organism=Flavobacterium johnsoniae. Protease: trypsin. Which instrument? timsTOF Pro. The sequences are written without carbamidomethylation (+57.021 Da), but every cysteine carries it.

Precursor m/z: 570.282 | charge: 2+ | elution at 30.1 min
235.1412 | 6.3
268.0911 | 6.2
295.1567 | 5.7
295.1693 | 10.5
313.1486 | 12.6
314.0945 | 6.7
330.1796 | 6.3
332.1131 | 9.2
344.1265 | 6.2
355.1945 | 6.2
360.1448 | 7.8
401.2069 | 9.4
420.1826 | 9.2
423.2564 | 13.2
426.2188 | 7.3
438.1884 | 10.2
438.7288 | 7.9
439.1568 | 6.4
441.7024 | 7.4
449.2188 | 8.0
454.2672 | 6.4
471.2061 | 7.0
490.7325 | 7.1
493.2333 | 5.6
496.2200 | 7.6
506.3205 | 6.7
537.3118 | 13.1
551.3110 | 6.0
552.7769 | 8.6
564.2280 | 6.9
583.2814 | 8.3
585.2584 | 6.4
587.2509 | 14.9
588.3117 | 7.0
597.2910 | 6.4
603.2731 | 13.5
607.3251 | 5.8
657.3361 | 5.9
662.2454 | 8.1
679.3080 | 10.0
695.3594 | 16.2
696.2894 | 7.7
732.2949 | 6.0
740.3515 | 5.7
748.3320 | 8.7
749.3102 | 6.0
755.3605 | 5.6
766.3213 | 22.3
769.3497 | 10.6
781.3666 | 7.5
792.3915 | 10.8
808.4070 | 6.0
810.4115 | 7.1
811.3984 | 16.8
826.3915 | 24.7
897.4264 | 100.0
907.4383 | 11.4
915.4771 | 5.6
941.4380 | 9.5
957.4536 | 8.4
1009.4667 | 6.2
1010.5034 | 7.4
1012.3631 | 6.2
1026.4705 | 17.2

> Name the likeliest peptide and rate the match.
1. LESDASNKYL, probability 0.99

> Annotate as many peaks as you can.
y8 at 897.4264, y9 at 1026.4705, y6 at 695.3594, b6 at 603.2731, y3 at 423.2564, y4 at 537.3118, y7-H2O at 792.3915, y2 at 295.1693, y8++ at 449.2188, b9-NH3++ at 496.2200, y7 at 810.4115, b6-H2O at 585.2584, internal SNK at 330.1796, y9-NH3 at 1009.4667

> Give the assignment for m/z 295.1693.
The ion observed at m/z 295.1693 is y2. It represents the last 2 residues (YL), charge 1+.